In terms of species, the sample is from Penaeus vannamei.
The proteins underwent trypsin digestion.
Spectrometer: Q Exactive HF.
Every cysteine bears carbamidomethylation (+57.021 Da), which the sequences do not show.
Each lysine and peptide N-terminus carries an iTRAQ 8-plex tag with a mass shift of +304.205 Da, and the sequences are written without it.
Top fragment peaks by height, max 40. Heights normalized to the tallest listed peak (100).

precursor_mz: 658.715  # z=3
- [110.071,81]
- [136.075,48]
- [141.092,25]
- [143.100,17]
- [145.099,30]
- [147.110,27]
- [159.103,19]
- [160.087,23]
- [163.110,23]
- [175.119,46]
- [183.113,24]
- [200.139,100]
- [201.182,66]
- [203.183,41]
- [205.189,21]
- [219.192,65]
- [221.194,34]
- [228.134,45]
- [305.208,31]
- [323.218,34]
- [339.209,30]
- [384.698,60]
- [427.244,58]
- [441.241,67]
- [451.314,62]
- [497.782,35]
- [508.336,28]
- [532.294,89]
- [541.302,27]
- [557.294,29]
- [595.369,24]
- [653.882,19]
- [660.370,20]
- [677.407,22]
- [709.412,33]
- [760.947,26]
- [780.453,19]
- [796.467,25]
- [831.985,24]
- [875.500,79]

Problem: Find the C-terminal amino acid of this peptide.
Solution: K, lysine.

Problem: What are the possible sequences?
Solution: HDGPGLLSLANSGK - confident

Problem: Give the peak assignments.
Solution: 451.31 [y1], 508.34 [y2], 595.37 [y3], 709.41 [y4], 780.45 [y5], 557.29 [b2], 384.70 [b5 2+], 441.24 [b6 2+], 497.78 [b7 2+], 541.30 [b8 2+], 532.29 [b8-H2O 2+], 110.07 [Imm-H]